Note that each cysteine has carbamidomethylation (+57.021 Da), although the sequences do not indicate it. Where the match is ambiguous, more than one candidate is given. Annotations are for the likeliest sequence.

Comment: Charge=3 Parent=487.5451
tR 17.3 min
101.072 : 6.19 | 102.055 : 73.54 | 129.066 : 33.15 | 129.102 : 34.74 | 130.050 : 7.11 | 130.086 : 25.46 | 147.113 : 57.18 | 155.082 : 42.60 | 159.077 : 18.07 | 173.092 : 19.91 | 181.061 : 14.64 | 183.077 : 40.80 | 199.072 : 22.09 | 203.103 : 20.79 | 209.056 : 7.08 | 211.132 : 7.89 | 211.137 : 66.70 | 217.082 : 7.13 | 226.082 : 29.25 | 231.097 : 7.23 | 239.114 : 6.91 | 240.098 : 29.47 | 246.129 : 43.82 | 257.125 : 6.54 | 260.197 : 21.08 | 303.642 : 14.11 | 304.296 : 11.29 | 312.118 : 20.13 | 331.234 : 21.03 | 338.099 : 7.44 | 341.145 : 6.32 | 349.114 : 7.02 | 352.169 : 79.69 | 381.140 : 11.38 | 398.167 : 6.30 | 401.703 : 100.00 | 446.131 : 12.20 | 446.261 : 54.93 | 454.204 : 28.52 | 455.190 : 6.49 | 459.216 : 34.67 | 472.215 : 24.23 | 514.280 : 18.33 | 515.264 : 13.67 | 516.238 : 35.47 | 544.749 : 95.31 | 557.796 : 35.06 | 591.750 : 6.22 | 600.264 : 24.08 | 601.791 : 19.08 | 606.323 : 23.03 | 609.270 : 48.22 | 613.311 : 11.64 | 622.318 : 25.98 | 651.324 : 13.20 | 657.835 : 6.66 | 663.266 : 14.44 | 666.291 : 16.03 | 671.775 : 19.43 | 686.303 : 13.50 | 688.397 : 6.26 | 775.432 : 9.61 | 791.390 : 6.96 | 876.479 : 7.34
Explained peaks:
- y6++, 401.703
- y9++, 544.749
- y5++, 352.169
- a1, 102.055
- y10++, 609.270
- y3++, 246.129
- y8++, 516.238
- y7++, 459.216
- b2-H2O, 226.082
- y10-H2O++, 600.264
- y11++, 666.291
- y4++, 303.642
- y5-NH3, 686.303
Rank 1: ENEGNDVPDCRR
Probability correct: 99%
PTMs: only the fixed ones; Chemical formula: C55H89N21O24S; Calculated mass: 1459.6110 Da; Precursor error: +1.7 ppm; Share of listed intensity explained: 39%; Backbone bonds with an ion: 9 of 11; Protein: Protein Mdm4 (MDM4, O15151); Taxon: Homo sapiens; Stretches of unproven order: C10-R12

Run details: Sample source (organism): Homo sapiens. Recorded for this sample: strain: U2OS; material: cells; method: Q Exactive HF; fraction: F0. Enzyme used for proteolysis: trypsin. Fragmentation mode: HCD.